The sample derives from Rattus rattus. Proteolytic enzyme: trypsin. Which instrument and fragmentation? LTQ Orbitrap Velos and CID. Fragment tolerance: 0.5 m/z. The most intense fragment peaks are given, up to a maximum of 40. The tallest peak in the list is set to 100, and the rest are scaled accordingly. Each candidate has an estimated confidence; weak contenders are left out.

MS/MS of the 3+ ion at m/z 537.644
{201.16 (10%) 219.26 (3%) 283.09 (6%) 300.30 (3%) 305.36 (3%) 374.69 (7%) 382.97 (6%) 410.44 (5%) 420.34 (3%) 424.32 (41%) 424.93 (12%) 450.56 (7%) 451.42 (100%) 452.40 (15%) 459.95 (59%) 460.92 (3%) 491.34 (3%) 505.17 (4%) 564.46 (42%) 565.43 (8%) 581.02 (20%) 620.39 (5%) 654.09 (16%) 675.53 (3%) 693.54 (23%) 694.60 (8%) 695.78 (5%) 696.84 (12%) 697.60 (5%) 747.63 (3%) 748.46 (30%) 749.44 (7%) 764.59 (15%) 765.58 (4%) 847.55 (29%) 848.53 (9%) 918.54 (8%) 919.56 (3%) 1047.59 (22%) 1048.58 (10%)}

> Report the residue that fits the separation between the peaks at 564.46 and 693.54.
The step is 129.08; glutamate (E) has residue mass 129.04 and matches it.

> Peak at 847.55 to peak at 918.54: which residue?
The observed gap, 70.99, agrees with the residue mass of alanine (A), 71.04.

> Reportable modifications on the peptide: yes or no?
Yes, the peptide is modified: an iTRAQ 8-plex tag on the N-terminus and an iTRAQ 8-plex tag on K9.

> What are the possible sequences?
(itraq8)-DAEQVAELK(itraq8), probability 99%

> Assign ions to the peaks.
{"451.42": "y1", "564.46": "y2", "693.54": "y3", "764.59": "y4", "382.97": "y4++", "420.34": "b1", "491.34": "b2", "620.39": "b3", "748.46": "b4", "847.55": "b5", "424.32": "b5++", "918.54": "b6", "459.95": "b6++", "1047.59": "b7", "581.02": "b8++", "675.53": "y3-H2O", "747.63": "y4-NH3", "452.40": "y1 13C", "565.43": "y2 13C", "694.60": "y3 13C", "749.44": "b4 13C", "765.58": "y4 13C", "848.53": "b5 13C", "919.56": "b6 13C", "1048.58": "b7 13C"}

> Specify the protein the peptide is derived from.
General vesicular transport factor p115 (Uso1, P41542, Rattus norvegicus), residues 783 to 791.

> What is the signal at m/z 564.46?
m/z 564.46 is identified as y2, representing the last 2 residues (LK), charge 1+.

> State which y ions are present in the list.
y1, y2, y3 and y4.

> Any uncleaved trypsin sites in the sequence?
It has none.